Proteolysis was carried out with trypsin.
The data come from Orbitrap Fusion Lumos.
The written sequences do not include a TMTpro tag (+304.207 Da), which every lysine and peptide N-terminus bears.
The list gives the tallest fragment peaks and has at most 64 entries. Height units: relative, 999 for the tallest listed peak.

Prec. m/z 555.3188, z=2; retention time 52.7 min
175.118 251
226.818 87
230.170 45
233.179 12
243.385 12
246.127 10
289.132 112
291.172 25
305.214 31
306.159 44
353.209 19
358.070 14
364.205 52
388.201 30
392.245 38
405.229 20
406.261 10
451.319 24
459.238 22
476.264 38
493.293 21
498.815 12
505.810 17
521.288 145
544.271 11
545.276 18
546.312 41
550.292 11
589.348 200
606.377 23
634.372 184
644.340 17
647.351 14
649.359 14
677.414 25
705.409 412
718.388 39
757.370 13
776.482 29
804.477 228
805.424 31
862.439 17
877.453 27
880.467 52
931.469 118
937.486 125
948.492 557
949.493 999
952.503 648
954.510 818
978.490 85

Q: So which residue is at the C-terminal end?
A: That is arginine (R).

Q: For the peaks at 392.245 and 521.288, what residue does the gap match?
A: The gap equals 129.043 and corresponds to glutamate (E), which has a residue mass of 129.043.

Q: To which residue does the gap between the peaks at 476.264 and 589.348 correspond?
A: Delta = 113.084; match: leucine or isoleucine (L/I) (residue mass 113.084).

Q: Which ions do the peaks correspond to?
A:
* 175.12 = y(1)
* 289.13 = y(2)-NH3
* 305.21 = cleaved tag
* 306.16 = y(2)
* 388.20 = y(3)-NH3
* 392.25 = b(1)
* 405.23 = y(3)
* 459.24 = y(4)-NH3
* 476.26 = y(4)
* 493.29 = a(2)
* 521.29 = b(2)
* 546.31 = precursor-H2O^2
* 589.35 = y(5)
* 606.38 = a(3)
* 634.37 = b(3)
* 677.41 = a(4)
* 705.41 = b(4)
* 718.39 = y(6)
* 776.48 = a(5)
* 804.48 = b(5)

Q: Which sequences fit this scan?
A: SELAVMR
How sure: very high

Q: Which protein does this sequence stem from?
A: Uncharacterized protein (Bd3772, Q6MGZ3), residues 364 to 370.

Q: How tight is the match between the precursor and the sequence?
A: The expected m/z is 555.3190, making the error -0.4 ppm.

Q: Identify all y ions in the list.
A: y1, y2, y3, y4, y5 and y6.